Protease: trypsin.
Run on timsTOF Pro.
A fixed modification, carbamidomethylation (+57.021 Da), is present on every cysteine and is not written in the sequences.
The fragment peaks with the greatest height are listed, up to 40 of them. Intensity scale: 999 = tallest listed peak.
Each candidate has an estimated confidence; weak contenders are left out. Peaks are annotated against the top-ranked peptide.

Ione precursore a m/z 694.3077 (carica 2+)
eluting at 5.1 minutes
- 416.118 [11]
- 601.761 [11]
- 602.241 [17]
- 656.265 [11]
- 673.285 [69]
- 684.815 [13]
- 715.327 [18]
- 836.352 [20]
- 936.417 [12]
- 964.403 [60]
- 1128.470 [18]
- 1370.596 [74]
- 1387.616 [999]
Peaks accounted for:
715.33,y5
673.29,b6
836.35,b7
964.40,b8
656.27,b6-NH3
936.42,a8
1387.62,parent
Rank 1: RSENADYQYNK
Chance of being right: 80%
Observed mass: 1386.601 Da